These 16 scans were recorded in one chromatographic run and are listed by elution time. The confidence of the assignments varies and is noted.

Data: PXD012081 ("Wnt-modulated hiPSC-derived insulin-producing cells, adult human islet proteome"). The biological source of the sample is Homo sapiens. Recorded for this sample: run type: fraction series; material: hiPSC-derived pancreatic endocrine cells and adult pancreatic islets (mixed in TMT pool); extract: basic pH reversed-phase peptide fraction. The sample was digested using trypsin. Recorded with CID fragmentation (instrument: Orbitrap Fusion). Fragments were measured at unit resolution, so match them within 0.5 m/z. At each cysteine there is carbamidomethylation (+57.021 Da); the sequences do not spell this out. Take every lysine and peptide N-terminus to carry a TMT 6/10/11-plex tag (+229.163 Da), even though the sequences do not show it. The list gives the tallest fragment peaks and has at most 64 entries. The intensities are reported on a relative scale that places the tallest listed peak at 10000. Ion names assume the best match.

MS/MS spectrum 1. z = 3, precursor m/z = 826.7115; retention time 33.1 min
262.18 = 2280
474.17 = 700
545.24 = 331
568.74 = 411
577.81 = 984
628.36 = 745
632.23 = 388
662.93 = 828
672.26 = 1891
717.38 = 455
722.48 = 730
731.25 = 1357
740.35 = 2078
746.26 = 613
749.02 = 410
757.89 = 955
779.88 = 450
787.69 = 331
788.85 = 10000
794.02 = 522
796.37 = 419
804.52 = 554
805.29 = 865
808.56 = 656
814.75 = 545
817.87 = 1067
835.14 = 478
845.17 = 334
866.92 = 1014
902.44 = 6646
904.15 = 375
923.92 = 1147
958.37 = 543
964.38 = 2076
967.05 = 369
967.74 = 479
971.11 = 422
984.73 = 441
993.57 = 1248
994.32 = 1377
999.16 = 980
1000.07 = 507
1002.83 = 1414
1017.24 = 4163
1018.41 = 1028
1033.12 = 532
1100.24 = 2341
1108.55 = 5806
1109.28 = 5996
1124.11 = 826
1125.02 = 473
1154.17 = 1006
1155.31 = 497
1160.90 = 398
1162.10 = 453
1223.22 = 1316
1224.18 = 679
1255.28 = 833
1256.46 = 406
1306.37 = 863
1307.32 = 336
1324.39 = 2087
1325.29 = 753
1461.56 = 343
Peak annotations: 262.18 (y2) | 474.17 (y4) | 545.24 (y5) | 632.23 (y6) | 746.26 (y7) | 845.17 (y8) | 902.44 (y9) | 1017.24 (y10) | 1154.17 (y11) | 577.81 (y11++) | 1255.28 (y12) | 628.36 (y12++) | 757.89 (y14++) | 672.26 (b5) | 835.14 (b6) | 964.38 (b7) | 1124.11 (b8) | 1223.22 (b9) | 1324.39 (b10) | 662.93 (b10++) | 1461.56 (b11) | 788.85 (b12++) | 866.92 (b14++) | 923.92 (b15++) | 1002.83 (b17++) | 1109.28 (b19++) | 568.74 (y11-H2O++) | 1306.37 (b10-H2O) | 779.88 (b12-H2O++) | 958.37 (b16-H2O++) | 731.25 (b11++ or y20+++) | 994.32 (b17-NH3++ or b17-H2O++) | 1100.24 (b19-H2O++ or b19-NH3++) | 1018.41 (y10 iso1) | 1125.02 (b8 iso1) | 1155.31 (y11 iso1) | 1224.18 (b9 iso1) | 1256.46 (y12 iso1) | 1307.32 (b10-H2O iso1) | 1325.29 (b10 iso1)
Putative IDs:
1. GQAGEYECVTHN(+0.98)GVNSAPDSR [confident]
Backbone bonds with an ion: 14 of 20
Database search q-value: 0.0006

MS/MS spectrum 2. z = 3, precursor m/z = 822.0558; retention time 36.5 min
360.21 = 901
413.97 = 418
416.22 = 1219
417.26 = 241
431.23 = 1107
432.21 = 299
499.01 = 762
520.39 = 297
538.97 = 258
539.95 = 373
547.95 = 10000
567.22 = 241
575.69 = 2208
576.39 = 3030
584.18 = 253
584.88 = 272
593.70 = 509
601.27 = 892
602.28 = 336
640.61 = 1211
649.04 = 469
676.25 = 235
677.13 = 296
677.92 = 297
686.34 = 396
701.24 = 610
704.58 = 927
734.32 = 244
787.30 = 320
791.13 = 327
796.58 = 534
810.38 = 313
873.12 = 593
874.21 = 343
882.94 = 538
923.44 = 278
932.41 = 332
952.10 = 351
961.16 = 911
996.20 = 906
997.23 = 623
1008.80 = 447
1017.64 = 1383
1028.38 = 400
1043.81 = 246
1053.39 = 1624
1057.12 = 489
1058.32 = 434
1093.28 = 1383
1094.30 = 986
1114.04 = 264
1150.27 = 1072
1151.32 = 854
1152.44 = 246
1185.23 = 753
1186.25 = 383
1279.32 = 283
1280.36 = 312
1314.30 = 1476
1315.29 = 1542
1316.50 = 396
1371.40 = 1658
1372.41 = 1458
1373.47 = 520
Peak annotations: 360.21 (y3) | 431.23 (y4) | 601.27 (y6) | 996.20 (y10) | 1093.28 (y11) | 1150.27 (y12) | 575.69 (y12++) | 1279.32 (y13) | 640.61 (y13++) | 704.58 (y15++) | 416.22 (b2) | 701.24 (b5) | 873.12 (b7) | 1185.23 (b11) | 1314.30 (b12) | 1371.40 (b13) | 686.34 (b13++) | 791.13 (b15++) | 932.41 (b18++) | 961.16 (b19++) | 1017.64 (b20++) | 1053.39 (b21++) | 584.18 (y6-NH3) | 417.26 (b2 iso1) | 432.21 (y4 iso1) | 602.28 (y6 iso1) | 874.21 (b7 iso1) | 997.23 (y10 iso1) | 1094.30 (y11 iso1) | 1151.32 (y12 iso1) | 1186.25 (b11 iso1) | 1372.41 (b13 iso1)
Putative IDs:
1. GEP(+15.99)GDDGPSGAEGPP(+15.99)GPQGLAGQR [leaning]

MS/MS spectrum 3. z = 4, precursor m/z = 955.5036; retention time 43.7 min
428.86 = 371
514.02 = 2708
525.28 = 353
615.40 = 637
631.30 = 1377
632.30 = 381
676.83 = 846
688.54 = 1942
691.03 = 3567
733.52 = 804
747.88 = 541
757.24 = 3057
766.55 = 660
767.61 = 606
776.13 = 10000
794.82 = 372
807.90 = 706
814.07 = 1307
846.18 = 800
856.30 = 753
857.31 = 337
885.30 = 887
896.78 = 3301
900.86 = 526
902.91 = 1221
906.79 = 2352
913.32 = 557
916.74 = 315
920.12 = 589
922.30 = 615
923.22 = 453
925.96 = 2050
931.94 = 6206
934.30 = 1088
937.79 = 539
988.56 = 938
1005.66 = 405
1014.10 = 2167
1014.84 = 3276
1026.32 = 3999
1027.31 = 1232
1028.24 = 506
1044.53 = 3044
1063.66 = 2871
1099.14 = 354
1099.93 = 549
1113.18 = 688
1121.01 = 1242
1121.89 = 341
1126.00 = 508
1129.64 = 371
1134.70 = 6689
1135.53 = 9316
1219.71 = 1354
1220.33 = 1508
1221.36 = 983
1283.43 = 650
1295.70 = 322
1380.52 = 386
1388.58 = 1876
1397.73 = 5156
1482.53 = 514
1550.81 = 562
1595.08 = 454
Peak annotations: 631.30 (y4) | 688.54 (y5) | 856.30 (y7) | 428.86 (y7++) | 913.32 (y8) | 1026.32 (y9) | 514.02 (y9++) | 1283.43 (y12) | 1380.52 (y13) | 691.03 (y13++) | 1550.81 (y15) | 776.13 (y15++) | 896.78 (y18++) | 1295.70 (y27++) | 615.40 (b9++) | 900.86 (b15++) | 1014.84 (b18++) | 676.83 (b18+++) | 733.52 (b20+++) | 1135.53 (b21++) | 757.24 (b21+++) | 1220.33 (b23++) | 814.07 (b23+++) | 988.56 (b29+++) | 1044.53 (b31+++) | 1595.08 (b32++) | 1063.66 (b32+++) | 1005.66 (b18-H2O++) | 1126.00 (b21-H2O++) | 902.91 (b26+++ or y28+++) | 931.94 (y19++ or b27+++) | 1388.58 (b27-NH3++ or b27-H2O++) | 632.30 (y4 iso1) | 857.31 (y7 iso1) | 1027.31 (y9 iso1)
Putative IDs:
1. DGAAGVKGDRGETGAVGAP(+15.99)GAP(+15.99)GPP(+15.99)GSP(+15.99)GPAGPTGK [doubtful]

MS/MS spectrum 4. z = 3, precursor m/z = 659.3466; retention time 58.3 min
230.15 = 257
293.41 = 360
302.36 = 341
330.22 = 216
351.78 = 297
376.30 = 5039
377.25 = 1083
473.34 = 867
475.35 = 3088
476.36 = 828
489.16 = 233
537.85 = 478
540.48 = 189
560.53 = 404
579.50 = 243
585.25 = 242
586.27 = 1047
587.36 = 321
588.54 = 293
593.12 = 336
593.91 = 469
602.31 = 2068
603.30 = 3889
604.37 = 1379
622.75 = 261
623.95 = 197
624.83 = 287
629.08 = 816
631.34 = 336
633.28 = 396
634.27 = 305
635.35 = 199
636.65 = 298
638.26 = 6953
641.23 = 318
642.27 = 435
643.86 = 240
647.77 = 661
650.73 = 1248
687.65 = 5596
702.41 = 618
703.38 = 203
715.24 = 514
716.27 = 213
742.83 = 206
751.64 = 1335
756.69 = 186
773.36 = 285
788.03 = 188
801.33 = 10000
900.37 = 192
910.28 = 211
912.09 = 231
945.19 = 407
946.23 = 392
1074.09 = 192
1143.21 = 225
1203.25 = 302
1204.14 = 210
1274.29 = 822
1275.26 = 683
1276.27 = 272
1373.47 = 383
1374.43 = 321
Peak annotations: 376.30 (y1) | 475.35 (y2) | 603.30 (y3) | 302.36 (y3++) | 702.41 (y4) | 351.78 (y4++) | 773.36 (y5) | 631.34 (y9++) | 586.27 (b3) | 715.24 (b4) | 945.19 (b6) | 473.34 (b6++) | 537.85 (b7++) | 1203.25 (b8) | 602.31 (b8++) | 1274.29 (b9) | 638.26 (b9++) | 1373.47 (b10) | 687.65 (b10++) | 751.64 (b11++) | 801.33 (b12++) | 585.25 (y3-H2O) | 377.25 (y1 iso1) | 476.36 (y2 iso1) | 587.36 (b3 iso1) | 604.37 (y3 iso1) | 703.38 (y4 iso1) | 716.27 (b4 iso1) | 1204.14 (b8 iso1) | 1275.26 (b9 iso1) | 1374.43 (b10 iso1)
Putative IDs:
1. DIQEN(+0.98)DEEAVQVK [leaning]
2. DIQ(+0.98)ENDEEAVQVK [doubtful]
The peaks do not settle the modification site.

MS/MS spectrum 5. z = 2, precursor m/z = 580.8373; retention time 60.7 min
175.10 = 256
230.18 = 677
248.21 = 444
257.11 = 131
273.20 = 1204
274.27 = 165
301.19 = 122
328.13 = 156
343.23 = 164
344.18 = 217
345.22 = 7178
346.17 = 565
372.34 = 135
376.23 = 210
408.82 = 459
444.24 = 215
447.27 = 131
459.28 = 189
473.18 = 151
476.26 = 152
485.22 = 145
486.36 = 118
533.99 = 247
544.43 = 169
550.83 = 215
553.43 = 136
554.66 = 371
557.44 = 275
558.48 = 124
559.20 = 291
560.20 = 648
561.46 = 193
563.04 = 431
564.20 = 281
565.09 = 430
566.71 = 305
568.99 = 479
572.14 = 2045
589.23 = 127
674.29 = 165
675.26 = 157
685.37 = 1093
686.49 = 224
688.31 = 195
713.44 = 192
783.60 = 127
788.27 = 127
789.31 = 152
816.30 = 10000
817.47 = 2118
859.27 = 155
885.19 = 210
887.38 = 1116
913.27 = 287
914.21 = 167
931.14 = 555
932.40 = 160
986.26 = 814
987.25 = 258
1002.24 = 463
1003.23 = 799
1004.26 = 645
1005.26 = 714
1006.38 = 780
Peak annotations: 175.10 (y1) | 685.37 (b5) | 887.38 (b7) | 986.26 (b8) | 345.22 (y3 or b1) | 816.30 (y8 or b6) | 686.49 (b5 iso1) | 987.25 (b8 iso1)
Putative IDs:
1. N(+0.98)GAVIMAVR [doubtful]

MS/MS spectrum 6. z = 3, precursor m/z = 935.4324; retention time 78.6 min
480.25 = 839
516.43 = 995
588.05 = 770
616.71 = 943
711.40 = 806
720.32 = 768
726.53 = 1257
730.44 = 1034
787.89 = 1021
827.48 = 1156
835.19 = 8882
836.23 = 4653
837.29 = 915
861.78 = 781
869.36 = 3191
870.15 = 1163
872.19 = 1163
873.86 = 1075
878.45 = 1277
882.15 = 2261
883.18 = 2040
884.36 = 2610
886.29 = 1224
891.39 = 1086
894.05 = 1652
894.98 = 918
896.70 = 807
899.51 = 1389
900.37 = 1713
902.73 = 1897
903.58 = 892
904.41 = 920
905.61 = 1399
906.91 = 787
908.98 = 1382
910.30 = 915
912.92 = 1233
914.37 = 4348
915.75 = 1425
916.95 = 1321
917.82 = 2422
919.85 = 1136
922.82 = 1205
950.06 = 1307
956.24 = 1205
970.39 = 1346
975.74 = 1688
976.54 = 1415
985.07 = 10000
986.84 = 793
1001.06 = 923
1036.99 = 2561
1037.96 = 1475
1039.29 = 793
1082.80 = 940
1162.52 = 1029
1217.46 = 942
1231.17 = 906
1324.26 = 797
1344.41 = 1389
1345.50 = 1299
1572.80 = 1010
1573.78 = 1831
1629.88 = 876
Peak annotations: 480.25 (y4) | 835.19 (y7) | 950.06 (y8) | 1036.99 (y9) | 588.05 (y10++) | 1231.17 (y11) | 730.44 (y13++) | 787.89 (y14++) | 1039.29 (y19++) | 956.24 (b7) | 1344.41 (b11) | 985.07 (b17++) | 1162.52 (b20++) | 975.74 (b17-H2O++) | 836.23 (y7 iso1) | 1037.96 (y9 iso1) | 1345.50 (b11 iso1)
Putative IDs:
1. GQTPLTEGSEDLDGHSDPEESFAR at M+1 [confident]
Backbone bonds with an ion: 10 of 23
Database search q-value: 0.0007

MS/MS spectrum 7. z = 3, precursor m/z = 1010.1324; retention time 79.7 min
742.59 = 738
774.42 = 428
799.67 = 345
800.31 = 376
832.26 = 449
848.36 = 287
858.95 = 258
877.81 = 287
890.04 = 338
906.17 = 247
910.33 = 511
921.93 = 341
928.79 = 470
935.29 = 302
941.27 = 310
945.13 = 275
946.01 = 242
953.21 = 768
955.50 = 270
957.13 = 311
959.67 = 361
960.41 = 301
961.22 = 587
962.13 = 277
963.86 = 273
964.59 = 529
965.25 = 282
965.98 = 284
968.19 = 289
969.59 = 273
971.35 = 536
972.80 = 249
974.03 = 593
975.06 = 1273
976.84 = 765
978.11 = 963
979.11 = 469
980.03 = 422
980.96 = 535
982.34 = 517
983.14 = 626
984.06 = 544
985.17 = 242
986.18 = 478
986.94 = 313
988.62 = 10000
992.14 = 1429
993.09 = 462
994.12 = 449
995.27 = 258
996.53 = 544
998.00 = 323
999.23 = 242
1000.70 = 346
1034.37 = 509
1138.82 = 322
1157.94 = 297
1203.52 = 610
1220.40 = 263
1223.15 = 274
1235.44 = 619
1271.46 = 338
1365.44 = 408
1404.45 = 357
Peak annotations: -
Putative IDs: unidentified

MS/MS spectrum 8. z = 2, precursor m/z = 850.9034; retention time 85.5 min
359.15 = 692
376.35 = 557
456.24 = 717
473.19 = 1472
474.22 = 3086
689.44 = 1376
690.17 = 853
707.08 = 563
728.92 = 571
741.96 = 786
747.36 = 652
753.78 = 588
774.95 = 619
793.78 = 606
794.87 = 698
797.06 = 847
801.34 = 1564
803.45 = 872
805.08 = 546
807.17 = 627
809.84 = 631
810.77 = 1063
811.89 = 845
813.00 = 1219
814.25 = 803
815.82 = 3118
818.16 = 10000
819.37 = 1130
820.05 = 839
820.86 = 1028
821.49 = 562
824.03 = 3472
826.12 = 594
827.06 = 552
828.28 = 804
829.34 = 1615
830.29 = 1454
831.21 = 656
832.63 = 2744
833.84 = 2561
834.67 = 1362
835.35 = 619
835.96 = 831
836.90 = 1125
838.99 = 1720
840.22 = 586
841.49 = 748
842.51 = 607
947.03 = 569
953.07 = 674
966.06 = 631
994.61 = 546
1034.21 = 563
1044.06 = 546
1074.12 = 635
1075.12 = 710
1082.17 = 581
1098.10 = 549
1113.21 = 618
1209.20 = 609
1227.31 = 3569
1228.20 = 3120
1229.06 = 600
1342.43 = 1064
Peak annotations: 473.19 (y4) | 1227.31 (y10) | 474.22 (b2) | 1113.21 (b7) | 820.05 (b5-NH3) | 1342.43 (y11 or b9) | 1228.20 (y10 iso1)
Putative IDs:
1. EN(+0.98)EFSFEDNAIR [fairly confident]
Backbone bonds with an ion: 3 of 11
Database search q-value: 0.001

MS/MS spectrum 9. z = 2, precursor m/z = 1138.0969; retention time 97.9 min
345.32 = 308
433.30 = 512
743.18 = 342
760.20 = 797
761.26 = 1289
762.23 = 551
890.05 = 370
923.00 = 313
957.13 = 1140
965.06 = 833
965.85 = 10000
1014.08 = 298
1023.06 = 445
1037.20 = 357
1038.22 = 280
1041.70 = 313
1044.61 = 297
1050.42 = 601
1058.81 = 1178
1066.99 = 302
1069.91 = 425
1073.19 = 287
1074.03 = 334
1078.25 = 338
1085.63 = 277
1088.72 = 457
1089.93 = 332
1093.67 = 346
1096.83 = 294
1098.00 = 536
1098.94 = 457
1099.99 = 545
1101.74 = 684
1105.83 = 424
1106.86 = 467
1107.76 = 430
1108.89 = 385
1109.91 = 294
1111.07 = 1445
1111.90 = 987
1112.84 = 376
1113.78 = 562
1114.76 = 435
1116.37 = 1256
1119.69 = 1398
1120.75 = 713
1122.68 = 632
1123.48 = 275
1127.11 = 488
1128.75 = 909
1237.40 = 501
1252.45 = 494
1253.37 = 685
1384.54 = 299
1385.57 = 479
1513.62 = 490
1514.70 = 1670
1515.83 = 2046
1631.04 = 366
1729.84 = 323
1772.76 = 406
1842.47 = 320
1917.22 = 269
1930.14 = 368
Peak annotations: 433.30 (y2) | 761.26 (y6) | 1252.45 (y10) | 1514.70 (y12) | 965.85 (y16++) | 760.20 (b5) | 1237.40 (b9) | 1384.54 (b10) | 1513.62 (b11) | 743.18 (b5-NH3) | 1128.75 (p-H2O++) | 762.23 (y6 iso1)
Putative IDs:
1. DSGRDYVSQFEGSALGK at M+1 [confident]
Backbone bonds with an ion: 7 of 16
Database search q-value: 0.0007

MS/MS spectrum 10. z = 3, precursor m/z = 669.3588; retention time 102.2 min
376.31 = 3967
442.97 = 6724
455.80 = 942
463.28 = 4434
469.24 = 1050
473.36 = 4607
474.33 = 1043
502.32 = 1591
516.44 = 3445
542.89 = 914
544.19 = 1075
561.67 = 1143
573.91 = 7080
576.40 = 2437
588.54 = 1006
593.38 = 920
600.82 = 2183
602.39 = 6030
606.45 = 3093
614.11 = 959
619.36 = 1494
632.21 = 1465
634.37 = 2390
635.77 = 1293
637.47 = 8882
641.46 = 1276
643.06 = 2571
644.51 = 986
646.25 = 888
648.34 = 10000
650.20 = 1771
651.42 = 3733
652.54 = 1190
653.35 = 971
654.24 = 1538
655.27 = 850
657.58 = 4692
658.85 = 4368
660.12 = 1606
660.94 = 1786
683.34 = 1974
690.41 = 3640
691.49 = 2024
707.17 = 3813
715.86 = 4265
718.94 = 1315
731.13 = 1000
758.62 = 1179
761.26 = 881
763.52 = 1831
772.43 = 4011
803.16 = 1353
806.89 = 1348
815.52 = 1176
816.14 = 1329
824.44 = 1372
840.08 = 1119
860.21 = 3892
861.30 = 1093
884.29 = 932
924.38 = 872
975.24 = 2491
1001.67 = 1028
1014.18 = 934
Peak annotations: 376.31 (y1) | 463.28 (y2) | 576.40 (y3) | 690.41 (y4) | 619.36 (y9++) | 442.97 (b6++) | 516.44 (b7++) | 573.91 (b8++) | 602.39 (b9++) | 658.85 (b10++) | 715.86 (b11++) | 772.43 (b12++) | 816.14 (b13++) | 593.38 (b9-H2O++) | 763.52 (b12-H2O++) | 691.49 (y4 iso1)
Putative IDs:
1. DSLSHDFN(+0.98)GLNLSK [confident]
Backbone bonds with an ion: 9 of 13
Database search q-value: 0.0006

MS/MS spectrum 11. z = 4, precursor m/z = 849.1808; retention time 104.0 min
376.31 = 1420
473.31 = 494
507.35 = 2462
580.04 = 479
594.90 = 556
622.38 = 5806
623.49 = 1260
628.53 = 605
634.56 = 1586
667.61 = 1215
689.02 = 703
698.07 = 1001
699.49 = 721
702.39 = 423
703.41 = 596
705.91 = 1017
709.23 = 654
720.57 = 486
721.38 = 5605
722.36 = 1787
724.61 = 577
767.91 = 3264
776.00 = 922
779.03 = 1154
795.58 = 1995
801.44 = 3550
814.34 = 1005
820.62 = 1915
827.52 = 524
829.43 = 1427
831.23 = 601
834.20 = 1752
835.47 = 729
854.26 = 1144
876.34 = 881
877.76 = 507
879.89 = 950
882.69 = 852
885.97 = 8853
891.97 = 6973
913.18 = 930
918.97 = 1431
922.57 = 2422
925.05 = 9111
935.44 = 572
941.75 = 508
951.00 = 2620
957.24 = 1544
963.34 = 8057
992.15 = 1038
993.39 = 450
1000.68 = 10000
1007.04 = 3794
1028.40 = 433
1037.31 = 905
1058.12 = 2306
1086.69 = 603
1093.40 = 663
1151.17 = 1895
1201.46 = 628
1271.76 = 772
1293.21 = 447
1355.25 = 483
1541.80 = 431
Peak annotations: 376.31 (y1) | 507.35 (y2) | 622.38 (y3) | 721.38 (y4) | 935.44 (y6) | 698.07 (y11++) | 776.00 (y13++) | 913.18 (y22+++) | 795.58 (b3) | 779.03 (b9++) | 829.43 (b10++) | 922.57 (b11++) | 951.00 (b12++) | 1000.68 (b13++) | 667.61 (b13+++) | 1058.12 (b14++) | 1086.69 (b15++) | 1151.17 (b16++) | 767.91 (b16+++) | 1201.46 (b17++) | 801.44 (b17+++) | 854.26 (b19+++) | 891.97 (b20+++) | 925.05 (b21+++) | 963.34 (b22+++) | 1007.04 (b23+++) | 703.41 (y4-H2O) | 1271.76 (b19-H2O++) | 634.56 (b7++ or b12+++) | 820.62 (b18+++ or b10-H2O++) | 623.49 (y3 iso1) | 722.36 (y4 iso1)
Putative IDs:
1. AKHTQENCETWGVN(+0.98)GETGTLVDMK [fairly confident]
Backbone bonds with an ion: 17 of 23
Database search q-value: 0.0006

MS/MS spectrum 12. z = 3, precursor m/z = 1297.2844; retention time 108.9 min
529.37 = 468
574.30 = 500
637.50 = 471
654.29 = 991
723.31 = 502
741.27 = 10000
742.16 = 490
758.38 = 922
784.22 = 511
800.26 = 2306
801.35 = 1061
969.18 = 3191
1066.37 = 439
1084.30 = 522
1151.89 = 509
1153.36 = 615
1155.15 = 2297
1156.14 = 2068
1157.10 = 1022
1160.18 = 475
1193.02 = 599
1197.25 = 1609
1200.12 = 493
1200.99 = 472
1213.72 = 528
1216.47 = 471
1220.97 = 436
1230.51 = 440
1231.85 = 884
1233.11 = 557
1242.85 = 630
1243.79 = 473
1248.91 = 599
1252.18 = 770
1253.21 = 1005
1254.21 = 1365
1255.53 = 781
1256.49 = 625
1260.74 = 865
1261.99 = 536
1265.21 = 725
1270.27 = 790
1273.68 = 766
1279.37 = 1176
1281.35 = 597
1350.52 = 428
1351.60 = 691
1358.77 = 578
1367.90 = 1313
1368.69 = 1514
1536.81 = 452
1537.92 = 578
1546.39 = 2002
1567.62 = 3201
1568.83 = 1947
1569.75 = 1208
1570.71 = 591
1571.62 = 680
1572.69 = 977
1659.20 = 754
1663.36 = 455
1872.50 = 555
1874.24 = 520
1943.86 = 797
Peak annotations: 800.26 (y7) | 1567.62 (y14) | 784.22 (y14++) | 574.30 (b3) | 758.38 (b5) | 1351.60 (b11) | 1571.62 (b13) | 1943.86 (b17) | 1367.90 (b24++) | 1260.74 (y23-H2O++) | 654.29 (b4-NH3) | 741.27 (b5-NH3) | 742.16 (b5-NH3 iso1) | 801.35 (y7 iso1)
Putative IDs:
1. ESQPSPPAQEAGYSTLAQSYPSDLPEEPSSPQER at M+1 [fairly confident]
Backbone bonds with an ion: 8 of 33
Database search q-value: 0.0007

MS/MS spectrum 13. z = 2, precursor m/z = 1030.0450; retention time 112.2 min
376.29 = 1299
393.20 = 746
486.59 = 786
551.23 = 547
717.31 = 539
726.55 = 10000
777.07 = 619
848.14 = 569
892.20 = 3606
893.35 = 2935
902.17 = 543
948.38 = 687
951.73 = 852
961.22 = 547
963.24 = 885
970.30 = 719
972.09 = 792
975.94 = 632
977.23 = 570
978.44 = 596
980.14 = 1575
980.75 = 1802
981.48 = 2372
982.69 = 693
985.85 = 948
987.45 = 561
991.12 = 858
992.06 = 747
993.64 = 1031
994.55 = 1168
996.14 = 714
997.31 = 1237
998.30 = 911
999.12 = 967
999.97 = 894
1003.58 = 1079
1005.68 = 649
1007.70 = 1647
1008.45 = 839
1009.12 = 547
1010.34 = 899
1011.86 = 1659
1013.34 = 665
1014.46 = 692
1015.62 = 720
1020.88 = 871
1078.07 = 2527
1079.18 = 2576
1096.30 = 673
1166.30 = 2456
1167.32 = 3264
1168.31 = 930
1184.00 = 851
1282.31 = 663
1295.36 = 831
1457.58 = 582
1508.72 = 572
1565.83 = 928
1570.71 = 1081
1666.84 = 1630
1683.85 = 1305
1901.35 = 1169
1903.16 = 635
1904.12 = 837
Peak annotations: 376.29 (y1) | 717.31 (y4) | 981.48 (y6) | 1167.32 (y8) | 1508.72 (y11) | 1565.83 (y12) | 1666.84 (y13) | 393.20 (b1) | 551.23 (b3) | 892.20 (b6) | 963.24 (b7) | 1457.58 (b11) | 1570.71 (b12) | 1683.85 (b13) | 1020.88 (p-H2O++) | 1168.31 (y8 iso1)
Putative IDs:
1. YTGPEDADYTN(+0.98)LIK [leaning]

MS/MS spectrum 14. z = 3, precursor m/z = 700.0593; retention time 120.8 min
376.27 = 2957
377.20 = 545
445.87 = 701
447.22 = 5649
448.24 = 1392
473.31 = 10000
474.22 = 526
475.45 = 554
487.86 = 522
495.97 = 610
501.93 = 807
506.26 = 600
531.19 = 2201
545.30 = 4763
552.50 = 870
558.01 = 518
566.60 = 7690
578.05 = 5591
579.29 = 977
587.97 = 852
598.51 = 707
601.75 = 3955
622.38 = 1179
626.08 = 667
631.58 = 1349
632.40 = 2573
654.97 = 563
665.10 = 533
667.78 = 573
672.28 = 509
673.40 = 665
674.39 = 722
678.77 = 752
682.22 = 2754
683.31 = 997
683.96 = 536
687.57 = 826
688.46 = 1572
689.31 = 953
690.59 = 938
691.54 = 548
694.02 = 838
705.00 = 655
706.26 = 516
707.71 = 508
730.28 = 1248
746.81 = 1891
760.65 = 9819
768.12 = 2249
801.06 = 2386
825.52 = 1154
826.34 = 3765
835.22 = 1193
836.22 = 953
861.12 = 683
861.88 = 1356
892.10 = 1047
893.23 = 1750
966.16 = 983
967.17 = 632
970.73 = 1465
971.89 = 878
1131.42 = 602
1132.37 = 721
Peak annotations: 376.27 (y1) | 447.22 (y2) | 578.05 (y3) | 706.26 (y4) | 835.22 (y5) | 501.93 (b6++) | 1131.42 (b7) | 566.60 (b7++) | 631.58 (b8++) | 760.65 (b10++) | 826.34 (b11++) | 861.88 (b12++) | 377.20 (y1 iso1) | 448.24 (y2 iso1)
Putative IDs:
1. RLLYNLEMEQMAK at M+1 [leaning]
2. RLLYN(+0.98)LEMEQMAK [doubtful]
The 1 Da shift has two readings: isotope or deamidation.

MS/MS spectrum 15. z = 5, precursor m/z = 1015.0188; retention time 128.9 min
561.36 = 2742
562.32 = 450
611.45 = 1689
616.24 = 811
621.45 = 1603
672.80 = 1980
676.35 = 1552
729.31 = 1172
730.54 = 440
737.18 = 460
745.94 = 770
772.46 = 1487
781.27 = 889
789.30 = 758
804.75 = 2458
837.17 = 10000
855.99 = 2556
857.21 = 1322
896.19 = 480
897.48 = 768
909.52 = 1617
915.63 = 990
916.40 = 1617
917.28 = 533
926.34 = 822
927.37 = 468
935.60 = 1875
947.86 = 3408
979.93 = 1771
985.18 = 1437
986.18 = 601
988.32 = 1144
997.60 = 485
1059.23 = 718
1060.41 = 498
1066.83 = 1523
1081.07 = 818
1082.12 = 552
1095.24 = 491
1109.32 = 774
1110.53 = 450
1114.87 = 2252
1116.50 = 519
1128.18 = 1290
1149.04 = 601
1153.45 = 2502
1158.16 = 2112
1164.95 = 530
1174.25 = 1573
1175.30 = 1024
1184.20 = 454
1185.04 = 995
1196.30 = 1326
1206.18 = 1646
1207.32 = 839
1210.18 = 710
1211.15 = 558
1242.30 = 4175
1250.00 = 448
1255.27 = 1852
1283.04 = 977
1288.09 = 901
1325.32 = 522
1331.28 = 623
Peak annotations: 745.94 (y11++) | 1206.18 (y19++) | 837.17 (y20+++) | 1283.04 (y21++) | 855.99 (y21+++) | 947.86 (y23+++) | 621.45 (b3) | 781.27 (b4) | 897.48 (y6-NH3)
Putative IDs:
1. DYLCDGQEDCEDGSDELDCGPPPPCEPNEFPCGN(+0.98)GHCALK at M+1 [leaning]

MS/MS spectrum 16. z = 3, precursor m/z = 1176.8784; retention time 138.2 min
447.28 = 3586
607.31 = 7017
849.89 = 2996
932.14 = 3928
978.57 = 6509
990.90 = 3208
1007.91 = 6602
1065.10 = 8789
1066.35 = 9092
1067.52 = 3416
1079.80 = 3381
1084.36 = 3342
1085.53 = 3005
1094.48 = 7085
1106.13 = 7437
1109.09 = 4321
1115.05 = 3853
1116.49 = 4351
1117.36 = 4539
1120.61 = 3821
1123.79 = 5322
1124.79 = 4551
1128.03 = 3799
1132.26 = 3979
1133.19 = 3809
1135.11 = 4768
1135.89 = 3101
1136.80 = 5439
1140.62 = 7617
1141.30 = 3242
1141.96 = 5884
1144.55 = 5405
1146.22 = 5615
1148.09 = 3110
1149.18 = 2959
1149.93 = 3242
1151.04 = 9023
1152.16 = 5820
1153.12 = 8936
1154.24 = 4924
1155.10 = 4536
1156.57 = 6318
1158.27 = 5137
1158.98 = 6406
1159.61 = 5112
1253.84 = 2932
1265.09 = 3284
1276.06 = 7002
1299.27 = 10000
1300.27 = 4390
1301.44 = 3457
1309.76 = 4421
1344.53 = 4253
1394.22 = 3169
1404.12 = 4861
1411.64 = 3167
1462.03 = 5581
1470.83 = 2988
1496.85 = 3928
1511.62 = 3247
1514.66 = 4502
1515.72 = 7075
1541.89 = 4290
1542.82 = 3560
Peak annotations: 447.28 (y2) | 607.31 (y3) | 1065.10 (y7) | 1411.64 (y10) | 1115.05 (y17++) | 932.14 (b7) | 1299.27 (b10) | 1132.26 (b18++) | 1300.27 (b10 iso1)
Putative IDs:
1. EGTQASEGYFSQSQEEEFAQSEELCAK at M+1 [tentative]